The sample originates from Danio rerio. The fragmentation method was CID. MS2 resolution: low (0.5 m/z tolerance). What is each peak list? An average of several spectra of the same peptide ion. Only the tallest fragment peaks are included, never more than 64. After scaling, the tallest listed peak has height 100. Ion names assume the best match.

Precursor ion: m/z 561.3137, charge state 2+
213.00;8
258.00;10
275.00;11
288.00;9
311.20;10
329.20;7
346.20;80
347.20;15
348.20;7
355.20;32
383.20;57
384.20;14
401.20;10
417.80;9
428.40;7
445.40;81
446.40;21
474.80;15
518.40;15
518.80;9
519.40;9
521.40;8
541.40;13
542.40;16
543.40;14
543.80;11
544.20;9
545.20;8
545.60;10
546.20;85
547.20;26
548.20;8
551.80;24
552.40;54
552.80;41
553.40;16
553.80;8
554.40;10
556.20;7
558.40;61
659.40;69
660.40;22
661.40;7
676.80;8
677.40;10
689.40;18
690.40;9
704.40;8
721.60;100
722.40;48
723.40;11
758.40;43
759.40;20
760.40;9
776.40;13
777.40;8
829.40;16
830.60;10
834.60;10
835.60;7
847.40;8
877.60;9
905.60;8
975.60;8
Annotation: {"275.00": "y2", "288.00": "b3", "329.20": "y3-NH3", "346.20": "y3", "383.20": "b4-H2O", "384.20": "b4-H2O M+1", "401.20": "b4", "417.80": "y7 2+", "428.40": "y4-NH3", "445.40": "y4", "446.40": "y4 M+1", "541.40": "y5-NH3", "552.40": "precursor-H2O 2+", "558.40": "y5", "659.40": "b6-H2O", "660.40": "b6-H2O M+1", "677.40": "b6", "704.40": "y6-NH3", "721.60": "y6", "722.40": "y6 M+1", "758.40": "b7-H2O", "759.40": "b7-H2O M+1", "776.40": "b7", "829.40": "b8-H2O", "830.60": "b8-H2O M+1", "834.60": "y7", "847.40": "b8", "905.60": "y8", "975.60": "b9"}
Candidate: ESALYLVAQK
ID confidence: 99%
Next best: none in contention
PTMs: none; Intensity explained: 61%